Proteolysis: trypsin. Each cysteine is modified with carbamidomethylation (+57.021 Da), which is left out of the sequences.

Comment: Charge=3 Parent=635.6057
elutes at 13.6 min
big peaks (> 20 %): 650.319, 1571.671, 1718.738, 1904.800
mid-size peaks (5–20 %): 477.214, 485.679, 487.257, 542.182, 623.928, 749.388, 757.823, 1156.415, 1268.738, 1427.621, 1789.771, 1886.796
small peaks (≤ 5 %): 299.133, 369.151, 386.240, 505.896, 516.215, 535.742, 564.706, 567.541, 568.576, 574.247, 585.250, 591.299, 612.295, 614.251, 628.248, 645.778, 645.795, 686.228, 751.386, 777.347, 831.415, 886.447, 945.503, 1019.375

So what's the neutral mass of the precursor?
1903.795 Da, from (m/z − 1.00728) × 3.

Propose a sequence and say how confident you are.
DAFGSHSDSDHVYNTPR
Confidence: 0.99

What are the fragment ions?
- 1904.800: parent
- 1718.738: y15
- 650.319: y5
- 1571.671: y14
- 1427.621: y12
- 1156.415: b11
- 1789.771: y16
- 757.823: y13(2+)
- 749.388: y6
- 487.257: y4
- 645.778: y11(2+)
- 886.447: y7
- 535.742: y9-H2O(2+)
- 1019.375: b10
- 628.248: b12(2+)
- 369.151: int(GSHS)

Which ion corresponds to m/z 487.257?
The signal at m/z 487.257 corresponds to y4, namely the last 4 residues (NTPR), charge 1+.

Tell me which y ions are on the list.
y4, y5, y6, y7, y11, y12, y13, y14, y15 and y16.

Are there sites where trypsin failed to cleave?
Zero.